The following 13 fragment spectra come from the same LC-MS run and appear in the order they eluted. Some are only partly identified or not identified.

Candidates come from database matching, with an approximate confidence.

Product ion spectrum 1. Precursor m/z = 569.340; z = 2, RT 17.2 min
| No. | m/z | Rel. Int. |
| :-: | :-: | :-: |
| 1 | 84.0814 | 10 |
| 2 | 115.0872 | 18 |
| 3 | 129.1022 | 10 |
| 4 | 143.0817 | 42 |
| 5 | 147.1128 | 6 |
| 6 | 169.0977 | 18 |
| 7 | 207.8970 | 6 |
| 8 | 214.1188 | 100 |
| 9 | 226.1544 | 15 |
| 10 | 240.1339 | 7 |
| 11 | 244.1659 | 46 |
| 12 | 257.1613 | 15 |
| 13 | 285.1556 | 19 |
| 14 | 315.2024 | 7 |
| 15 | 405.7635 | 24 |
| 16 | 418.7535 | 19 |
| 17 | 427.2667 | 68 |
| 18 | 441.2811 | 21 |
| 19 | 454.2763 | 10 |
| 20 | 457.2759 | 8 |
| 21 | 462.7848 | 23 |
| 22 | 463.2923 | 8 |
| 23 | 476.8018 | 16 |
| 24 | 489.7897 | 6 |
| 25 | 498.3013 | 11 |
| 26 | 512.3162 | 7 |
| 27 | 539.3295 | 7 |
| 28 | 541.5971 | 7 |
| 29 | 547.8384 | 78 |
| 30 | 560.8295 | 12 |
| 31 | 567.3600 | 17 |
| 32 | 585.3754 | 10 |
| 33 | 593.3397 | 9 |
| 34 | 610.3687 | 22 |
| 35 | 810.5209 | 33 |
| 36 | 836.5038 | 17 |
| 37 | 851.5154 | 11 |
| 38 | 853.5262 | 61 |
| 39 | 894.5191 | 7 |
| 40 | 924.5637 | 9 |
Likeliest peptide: AAAAPK[+43.0058]KAAAPK
Confidence in the match: more likely than not, 75%
Lower-ranked matches: none in contention
Assignments:
147.1128,y1
244.1659,y2
315.2024,y3
457.2759,y5
585.3754,y6
853.5262,y8
427.2667,y8(2+)
924.5637,y9
462.7848,y9(2+)
498.3013,y10(2+)
143.0817,b2
214.1188,b3
285.1556,b4
894.5191,b10
129.1022,y1-18
226.1544,y2-18
836.5038,y8-17
418.7535,y8-17(2+)
454.2763,y9-17(2+)
489.7897,y10-17(2+)
115.0872,a2
257.1613,a4
560.8295,precursor-17(2+)
169.0977,internal AP
240.1339,internal AAP
539.3295,internal PK[+43.0058]KAA
610.3687,internal PK[+43.0058]KAAA
84.0814,imm. K-17

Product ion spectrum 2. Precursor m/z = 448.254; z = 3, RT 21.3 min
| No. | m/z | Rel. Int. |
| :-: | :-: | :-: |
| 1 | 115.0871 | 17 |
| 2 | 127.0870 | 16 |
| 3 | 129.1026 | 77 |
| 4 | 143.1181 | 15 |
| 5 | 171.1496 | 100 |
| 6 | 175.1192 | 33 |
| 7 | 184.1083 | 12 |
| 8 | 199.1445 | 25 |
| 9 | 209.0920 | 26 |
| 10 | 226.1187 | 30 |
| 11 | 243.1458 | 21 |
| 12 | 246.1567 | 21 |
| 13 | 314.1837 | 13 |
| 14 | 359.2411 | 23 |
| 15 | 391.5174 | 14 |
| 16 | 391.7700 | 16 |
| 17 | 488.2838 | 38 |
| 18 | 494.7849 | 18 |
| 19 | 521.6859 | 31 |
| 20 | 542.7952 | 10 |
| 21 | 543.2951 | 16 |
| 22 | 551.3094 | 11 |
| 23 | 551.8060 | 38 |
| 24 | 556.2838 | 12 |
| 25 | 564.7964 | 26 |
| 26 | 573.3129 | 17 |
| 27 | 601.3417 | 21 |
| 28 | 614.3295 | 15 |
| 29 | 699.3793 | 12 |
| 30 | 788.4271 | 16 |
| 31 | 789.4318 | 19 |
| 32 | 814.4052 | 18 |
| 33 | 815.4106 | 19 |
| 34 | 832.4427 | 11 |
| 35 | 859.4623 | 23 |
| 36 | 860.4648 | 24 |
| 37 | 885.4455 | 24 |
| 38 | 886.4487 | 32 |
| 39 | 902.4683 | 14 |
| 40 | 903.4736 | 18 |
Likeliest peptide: VVNKADGK[+43.0058]EIAR
Confidence in the match: less likely, 30%
Lower-ranked matches: VVNKADGK[+43.0058]ELAR, less likely, 30%; [+43.0058]-VVNKADGKEIAR, less likely, 15%; VVNK[+43.0058]ADGKEIAR, less likely, 5%
Assignments for the leading candidate:
175.1192,y1
246.1567,y2
359.2411,y3
488.2838,y4
902.4683,y8
199.1445,b2
699.3793,y6-17
814.4052,y7-17
885.4455,y8-17
171.1496,a2
314.1837,internal NKA

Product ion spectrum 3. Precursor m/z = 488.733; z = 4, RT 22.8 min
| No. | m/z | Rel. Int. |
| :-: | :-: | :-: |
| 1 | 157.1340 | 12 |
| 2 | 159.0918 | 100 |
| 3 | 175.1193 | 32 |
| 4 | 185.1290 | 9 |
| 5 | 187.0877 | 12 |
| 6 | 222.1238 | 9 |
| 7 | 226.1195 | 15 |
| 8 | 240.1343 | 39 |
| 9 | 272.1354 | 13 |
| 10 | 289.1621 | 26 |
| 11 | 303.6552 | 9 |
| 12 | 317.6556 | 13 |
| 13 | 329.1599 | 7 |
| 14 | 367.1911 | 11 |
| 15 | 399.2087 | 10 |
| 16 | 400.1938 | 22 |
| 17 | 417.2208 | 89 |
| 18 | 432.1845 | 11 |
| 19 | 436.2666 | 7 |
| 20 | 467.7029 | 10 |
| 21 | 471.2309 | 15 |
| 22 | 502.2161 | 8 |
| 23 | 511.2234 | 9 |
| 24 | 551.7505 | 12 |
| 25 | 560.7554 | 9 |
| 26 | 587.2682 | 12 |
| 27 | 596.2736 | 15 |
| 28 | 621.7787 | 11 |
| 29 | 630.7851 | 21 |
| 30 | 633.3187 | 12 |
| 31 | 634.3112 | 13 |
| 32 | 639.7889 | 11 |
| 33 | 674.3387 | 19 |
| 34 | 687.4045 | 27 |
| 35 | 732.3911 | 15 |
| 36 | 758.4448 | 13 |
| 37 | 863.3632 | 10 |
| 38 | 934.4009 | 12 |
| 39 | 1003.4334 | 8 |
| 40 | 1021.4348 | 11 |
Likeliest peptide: EKPQAAGH[+57.0215]DEASWAQNR
Confidence in the match: less likely, 15%
Lower-ranked matches: EKPQAAGHD[+57.0215]EASWAQNR, less likely, 5%; EKPQAAGHDE[+57.0215]ASWAQNR, less likely, 5%; [+57.0215]-EKPQAAGHDEASWAQNR, less likely, 5%
Assignments for the leading candidate:
175.1193,y1
289.1621,y2
417.2208,y3
674.3387,y5
560.7554,b10(2+)
596.2736,b11(2+)
639.7889,b12(2+)
272.1354,y2-17
399.2087,y3-18
400.1938,y3-17
471.2309,y4-17
329.1599,y5-17(2+)
240.1343,b2-18
551.7505,b10-18(2+)
587.2682,b11-18(2+)
630.7851,b12-18(2+)
226.1195,internal PQ
159.0918,imm. W

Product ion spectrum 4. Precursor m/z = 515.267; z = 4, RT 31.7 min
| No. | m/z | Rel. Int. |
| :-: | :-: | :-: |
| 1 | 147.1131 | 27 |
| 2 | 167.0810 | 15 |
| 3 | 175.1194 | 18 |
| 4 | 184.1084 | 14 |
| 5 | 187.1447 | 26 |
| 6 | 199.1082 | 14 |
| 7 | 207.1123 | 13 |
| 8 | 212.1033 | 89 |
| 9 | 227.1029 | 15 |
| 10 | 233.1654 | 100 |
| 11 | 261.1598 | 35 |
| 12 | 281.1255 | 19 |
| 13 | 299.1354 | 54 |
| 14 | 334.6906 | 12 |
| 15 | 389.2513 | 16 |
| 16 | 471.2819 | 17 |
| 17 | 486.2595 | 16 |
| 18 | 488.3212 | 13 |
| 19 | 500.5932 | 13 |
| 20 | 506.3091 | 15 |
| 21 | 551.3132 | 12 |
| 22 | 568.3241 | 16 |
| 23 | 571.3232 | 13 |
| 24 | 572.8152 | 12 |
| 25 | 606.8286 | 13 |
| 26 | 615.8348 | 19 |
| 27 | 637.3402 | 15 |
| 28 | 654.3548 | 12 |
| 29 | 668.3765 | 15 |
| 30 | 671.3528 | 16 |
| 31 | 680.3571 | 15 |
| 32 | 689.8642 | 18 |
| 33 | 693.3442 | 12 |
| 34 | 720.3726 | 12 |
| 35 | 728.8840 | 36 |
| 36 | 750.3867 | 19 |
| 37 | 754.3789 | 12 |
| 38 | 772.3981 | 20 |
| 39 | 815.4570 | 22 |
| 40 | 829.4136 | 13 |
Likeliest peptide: unidentified

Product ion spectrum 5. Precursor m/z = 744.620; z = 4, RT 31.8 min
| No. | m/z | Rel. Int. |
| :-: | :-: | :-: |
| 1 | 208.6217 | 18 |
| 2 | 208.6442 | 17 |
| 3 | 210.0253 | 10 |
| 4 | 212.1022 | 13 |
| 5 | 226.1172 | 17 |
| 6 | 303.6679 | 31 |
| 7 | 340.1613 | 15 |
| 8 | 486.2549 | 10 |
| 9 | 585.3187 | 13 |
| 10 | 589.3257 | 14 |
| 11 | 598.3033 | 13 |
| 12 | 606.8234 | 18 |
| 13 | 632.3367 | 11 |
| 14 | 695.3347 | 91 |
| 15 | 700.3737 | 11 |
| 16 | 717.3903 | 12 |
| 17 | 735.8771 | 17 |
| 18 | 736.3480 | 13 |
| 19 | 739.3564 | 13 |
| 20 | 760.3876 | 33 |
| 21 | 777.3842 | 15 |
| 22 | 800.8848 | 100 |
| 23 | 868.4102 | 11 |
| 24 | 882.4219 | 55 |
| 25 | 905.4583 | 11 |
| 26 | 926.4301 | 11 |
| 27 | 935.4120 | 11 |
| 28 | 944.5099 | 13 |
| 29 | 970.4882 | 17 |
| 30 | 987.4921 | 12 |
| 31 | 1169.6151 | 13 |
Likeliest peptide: KLEDAGYKPSANDPNYPQNLQDAQK[+43.0058]K
Confidence in the match: less likely, 35%
Lower-ranked matches: none in contention
Assignments:
632.3367,y5
760.3876,y6
606.8234,y10(2+)
486.2549,b4
777.3842,b7
905.4583,b8
695.3347,b13(2+)
800.8848,b15(2+)
882.4219,b16(2+)
739.3564,b20(3+)
970.4882,y8-17
598.3033,y10-17(2+)
212.1022,internal PN
226.1172,internal PQ
340.1613,internal PQN

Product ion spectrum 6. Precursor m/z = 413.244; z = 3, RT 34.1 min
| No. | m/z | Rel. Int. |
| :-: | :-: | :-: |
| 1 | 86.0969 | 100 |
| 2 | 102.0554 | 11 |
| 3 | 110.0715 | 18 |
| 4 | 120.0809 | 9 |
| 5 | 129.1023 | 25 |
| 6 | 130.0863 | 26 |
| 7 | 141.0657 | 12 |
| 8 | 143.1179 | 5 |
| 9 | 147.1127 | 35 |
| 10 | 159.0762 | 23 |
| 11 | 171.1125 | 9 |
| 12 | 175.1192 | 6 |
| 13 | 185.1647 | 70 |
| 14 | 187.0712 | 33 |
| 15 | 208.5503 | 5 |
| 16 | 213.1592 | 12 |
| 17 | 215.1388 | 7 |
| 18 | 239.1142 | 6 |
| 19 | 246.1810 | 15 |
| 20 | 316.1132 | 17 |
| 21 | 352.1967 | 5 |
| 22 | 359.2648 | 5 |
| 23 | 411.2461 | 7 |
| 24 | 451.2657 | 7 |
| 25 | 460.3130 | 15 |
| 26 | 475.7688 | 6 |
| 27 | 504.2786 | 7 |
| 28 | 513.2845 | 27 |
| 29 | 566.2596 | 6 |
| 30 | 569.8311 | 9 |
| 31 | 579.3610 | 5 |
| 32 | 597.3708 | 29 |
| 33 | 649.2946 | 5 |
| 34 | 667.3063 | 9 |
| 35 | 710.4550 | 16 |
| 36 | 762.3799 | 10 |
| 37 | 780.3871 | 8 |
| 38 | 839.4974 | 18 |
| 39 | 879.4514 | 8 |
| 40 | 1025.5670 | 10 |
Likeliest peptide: not identified

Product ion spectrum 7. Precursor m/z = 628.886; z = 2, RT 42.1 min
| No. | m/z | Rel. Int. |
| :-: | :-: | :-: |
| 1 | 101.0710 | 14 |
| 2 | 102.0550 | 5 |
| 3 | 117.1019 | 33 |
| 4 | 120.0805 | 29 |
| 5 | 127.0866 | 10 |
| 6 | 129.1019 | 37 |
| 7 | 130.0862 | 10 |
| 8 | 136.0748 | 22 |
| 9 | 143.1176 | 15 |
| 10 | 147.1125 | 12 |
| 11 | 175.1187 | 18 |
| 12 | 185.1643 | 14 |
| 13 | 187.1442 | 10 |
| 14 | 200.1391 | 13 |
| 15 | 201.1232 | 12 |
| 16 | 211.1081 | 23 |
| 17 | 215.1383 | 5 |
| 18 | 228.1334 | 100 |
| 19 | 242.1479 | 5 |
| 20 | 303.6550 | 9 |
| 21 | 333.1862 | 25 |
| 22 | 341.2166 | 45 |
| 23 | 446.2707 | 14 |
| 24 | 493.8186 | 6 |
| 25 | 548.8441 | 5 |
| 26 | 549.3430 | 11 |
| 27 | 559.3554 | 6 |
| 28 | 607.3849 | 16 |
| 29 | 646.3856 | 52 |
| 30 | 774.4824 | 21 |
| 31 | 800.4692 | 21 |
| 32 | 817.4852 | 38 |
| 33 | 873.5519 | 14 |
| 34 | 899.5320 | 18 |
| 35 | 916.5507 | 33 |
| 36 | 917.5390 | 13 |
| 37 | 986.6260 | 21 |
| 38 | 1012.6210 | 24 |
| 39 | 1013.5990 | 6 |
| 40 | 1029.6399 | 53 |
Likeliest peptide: VQLVK[+43.0058]SLIGTR
Confidence in the match: highly likely, 90%
Lower-ranked matches: none in contention
Assignments:
175.1187,y1
333.1862,y3
446.2707,y4
559.3554,y5
646.3856,y6
817.4852,y7
916.5507,y8
1029.6399,y9
228.1334,b2
341.2166,b3
899.5320,y8-17
211.1081,b2-17
200.1391,a2
201.1232,internal SL
242.1479,internal QL
101.0710,imm. Q

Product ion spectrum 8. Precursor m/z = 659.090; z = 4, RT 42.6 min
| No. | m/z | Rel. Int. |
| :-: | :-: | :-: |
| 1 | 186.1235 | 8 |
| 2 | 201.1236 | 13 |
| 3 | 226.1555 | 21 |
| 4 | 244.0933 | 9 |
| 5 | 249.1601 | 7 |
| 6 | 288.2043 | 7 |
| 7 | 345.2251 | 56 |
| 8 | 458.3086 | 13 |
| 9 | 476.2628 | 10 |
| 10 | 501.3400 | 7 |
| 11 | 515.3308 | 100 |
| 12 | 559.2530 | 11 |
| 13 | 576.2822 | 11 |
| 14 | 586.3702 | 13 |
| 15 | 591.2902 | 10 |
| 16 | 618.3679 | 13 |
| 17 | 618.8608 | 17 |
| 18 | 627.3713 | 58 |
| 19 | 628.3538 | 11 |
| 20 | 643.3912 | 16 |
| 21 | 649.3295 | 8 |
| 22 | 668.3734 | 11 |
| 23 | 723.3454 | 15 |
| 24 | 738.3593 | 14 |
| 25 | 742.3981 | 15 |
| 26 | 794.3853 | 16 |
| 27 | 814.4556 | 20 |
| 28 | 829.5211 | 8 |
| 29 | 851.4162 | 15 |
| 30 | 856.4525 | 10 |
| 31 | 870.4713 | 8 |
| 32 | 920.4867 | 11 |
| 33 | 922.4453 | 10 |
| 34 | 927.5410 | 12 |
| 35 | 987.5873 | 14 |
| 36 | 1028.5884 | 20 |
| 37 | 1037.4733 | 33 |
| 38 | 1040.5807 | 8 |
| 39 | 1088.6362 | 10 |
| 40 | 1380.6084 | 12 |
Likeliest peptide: no confident match

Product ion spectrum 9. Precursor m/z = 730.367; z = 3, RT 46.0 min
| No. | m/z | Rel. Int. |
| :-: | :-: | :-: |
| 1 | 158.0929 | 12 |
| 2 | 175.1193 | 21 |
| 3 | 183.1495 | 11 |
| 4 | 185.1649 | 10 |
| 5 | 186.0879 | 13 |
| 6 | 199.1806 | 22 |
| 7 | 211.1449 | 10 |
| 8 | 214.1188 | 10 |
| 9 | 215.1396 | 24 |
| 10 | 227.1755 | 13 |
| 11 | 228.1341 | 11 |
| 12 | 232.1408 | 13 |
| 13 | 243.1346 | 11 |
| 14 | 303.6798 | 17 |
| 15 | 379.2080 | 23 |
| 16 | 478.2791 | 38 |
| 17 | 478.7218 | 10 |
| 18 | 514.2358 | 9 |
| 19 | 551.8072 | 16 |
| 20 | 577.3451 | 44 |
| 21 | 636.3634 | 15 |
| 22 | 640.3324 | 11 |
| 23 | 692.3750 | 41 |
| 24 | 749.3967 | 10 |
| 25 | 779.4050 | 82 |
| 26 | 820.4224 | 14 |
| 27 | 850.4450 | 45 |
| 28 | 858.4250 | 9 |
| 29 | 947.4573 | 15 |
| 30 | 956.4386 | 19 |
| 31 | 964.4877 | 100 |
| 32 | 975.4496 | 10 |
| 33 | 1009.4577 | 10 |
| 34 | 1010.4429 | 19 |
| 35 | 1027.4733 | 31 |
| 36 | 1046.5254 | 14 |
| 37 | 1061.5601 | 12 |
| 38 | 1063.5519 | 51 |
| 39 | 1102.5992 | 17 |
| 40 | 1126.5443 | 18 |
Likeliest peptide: LLNEN[+0.9840]GQEGAVVNASDVVFGR
Confidence in the match: more likely than not, 75%
Lower-ranked matches: LLN[+0.9840]ENGQEGAVVNASDVVFGR, less likely, 10%; LLNENGQ[+0.9840]EGAVVNASDVVFGR, less likely, 5%
Assignments for the leading candidate:
175.1193,y1
232.1408,y2
379.2080,y3
478.2791,y4
577.3451,y5
692.3750,y6
779.4050,y7
850.4450,y8
964.4877,y9
1063.5519,y10
227.1755,b2
956.4386,b9
1027.4733,b10
1126.5443,b11
158.0929,y1-17
947.4573,y9-17
1046.5254,y10-17
1009.4577,b10-18
1010.4429,b10-17
199.1806,a2
186.0879,internal GQ
214.1188,internal VN
228.1341,internal LN

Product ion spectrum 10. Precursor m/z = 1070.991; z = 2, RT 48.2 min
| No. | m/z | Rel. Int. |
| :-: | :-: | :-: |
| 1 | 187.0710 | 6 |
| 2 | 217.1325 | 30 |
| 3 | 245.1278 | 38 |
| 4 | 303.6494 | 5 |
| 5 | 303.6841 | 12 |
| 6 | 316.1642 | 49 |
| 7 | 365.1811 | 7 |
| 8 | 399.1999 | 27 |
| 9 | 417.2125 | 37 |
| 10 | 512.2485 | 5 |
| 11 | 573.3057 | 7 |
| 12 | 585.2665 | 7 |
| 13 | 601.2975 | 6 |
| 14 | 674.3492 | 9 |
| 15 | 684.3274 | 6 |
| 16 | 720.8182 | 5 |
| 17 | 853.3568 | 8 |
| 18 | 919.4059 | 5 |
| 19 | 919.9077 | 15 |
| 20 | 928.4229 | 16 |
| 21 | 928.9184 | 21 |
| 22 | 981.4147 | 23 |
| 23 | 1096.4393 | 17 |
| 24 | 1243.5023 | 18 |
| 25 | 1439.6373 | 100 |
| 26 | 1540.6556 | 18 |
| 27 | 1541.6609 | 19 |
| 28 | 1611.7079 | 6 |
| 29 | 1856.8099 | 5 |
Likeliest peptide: EGVPFATPVFDGATEEE[+14.0157]M[+15.9949]GK
Confidence in the match: less likely, 15%
Lower-ranked matches: EGVPFATPVFDGATEE[+14.0157]EM[+15.9949]GK, less likely, 10%; EGVPFATPVFDGATE[+14.0157]EEM[+15.9949]GK, less likely, 10%
Assignments for the leading candidate:
853.3568,y7
981.4147,y9
1096.4393,y10
1243.5023,y11
1439.6373,y13
1540.6556,y14
1611.7079,y15
928.4229,y17(2+)
187.0710,b2
601.2975,b6
919.4059,y17-18(2+)
919.9077,y17-17(2+)
365.1811,b4-18
512.2485,b5-18
684.3274,b7-18
217.1325,internal PF-28
245.1278,internal PF
316.1642,internal PFA
417.2125,internal PFAT
928.9184,y17(2+) M+1
1541.6609,y14 M+1

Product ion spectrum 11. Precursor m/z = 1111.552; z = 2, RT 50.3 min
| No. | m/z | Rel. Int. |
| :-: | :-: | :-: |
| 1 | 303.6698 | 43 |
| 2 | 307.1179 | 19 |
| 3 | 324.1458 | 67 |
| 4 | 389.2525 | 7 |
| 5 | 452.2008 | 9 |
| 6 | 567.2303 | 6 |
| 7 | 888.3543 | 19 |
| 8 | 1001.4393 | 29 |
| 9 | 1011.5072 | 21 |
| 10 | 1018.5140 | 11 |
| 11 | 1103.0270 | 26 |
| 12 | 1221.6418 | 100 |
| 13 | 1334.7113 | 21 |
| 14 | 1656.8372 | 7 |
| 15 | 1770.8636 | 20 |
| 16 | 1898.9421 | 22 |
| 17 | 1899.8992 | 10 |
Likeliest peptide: not identified

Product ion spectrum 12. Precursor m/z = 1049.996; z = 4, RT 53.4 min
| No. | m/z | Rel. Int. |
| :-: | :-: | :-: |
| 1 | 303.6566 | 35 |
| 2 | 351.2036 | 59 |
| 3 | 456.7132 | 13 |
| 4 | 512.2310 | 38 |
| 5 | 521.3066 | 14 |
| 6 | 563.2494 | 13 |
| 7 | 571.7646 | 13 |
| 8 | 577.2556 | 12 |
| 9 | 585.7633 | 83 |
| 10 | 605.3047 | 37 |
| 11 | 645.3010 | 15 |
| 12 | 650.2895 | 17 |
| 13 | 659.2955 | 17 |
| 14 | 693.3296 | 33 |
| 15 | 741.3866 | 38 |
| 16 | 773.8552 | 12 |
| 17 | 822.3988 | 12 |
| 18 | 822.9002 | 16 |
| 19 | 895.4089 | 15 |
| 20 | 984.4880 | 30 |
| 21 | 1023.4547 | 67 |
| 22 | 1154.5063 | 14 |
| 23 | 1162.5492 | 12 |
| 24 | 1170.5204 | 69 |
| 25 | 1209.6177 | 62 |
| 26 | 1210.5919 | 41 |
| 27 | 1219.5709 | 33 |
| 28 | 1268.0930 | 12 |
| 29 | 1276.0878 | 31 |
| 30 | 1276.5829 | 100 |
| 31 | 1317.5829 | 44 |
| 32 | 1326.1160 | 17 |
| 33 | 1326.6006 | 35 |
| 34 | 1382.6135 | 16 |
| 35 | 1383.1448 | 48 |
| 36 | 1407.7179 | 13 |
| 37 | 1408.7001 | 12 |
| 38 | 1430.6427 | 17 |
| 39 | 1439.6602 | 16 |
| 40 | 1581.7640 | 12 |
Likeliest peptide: TNDPHSATAQFFINVNDN[+0.9840]DFLNHSSPTPQGWGYAVFGK via the M+2 peak
Confidence in the match: less likely, 30%
Lower-ranked matches: TNDPHSATAQFFINVNDNDFLN[+0.9840]HSSPTPQGWGYAVFGK via the M+2 peak, less likely, 25%; TNDPHSATAQFFINVN[+0.9840]DNDFLNHSSPTPQGWGYAVFGK via the M+2 peak, less likely, 15%; TNDPHSATAQFFINVNDNDFLNHSSPTPQGWGYAVFGK via the M+3 peak, less likely, 10%
Assignments for the leading candidate:
351.2036,y3
521.3066,y5
741.3866,y7
984.4880,y9
1209.6177,y11
605.3047,y11(2+)
1407.7179,y13
1581.7640,y15
1219.5709,y22(2+)
1276.5829,y23(2+)
1326.1160,y24(2+)
1383.1448,y25(2+)
1439.6602,y26(2+)
1023.4547,b10
512.2310,b10(2+)
1170.5204,b11
585.7633,b11(2+)
1317.5829,b12
659.2955,b12(2+)
1430.6427,b13
822.3988,b15(2+)
577.2556,b11-17(2+)
650.2895,b12-18(2+)
822.9002,b15(2+) M+1

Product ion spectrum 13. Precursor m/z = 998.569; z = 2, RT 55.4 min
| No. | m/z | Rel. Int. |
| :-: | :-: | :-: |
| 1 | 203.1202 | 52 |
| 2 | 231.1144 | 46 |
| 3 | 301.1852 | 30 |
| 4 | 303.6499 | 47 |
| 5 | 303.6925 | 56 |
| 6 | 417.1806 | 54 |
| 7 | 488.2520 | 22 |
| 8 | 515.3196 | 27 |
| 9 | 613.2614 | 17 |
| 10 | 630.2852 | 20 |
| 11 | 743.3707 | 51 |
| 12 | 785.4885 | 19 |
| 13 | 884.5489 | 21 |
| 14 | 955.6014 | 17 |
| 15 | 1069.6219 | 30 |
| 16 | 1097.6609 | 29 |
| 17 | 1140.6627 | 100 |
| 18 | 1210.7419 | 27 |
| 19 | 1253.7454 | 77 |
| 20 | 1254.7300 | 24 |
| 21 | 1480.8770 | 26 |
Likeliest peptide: MVEGVNILANAVK[+43.0058]VTLGPK
Confidence in the match: highly likely, 90%
Lower-ranked matches: none in contention
Assignments:
301.1852,y3
515.3196,y5
785.4885,y7
884.5489,y8
955.6014,y9
1069.6219,y10
1140.6627,y11
1253.7454,y12
1480.8770,y14
231.1144,b2
417.1806,b4
630.2852,b6
743.3707,b7
613.2614,b6-17
203.1202,a2

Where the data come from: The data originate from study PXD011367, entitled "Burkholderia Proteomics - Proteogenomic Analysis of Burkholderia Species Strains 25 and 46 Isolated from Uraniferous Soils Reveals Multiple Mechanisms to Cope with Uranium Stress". The sample material stems from Burkholderia sp. H5.7(2011). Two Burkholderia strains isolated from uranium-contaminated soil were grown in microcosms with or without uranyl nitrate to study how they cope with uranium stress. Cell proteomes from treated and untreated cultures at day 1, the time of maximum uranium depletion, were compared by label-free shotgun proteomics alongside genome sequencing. Digest: trypsin. MS instrument: Q Exactive.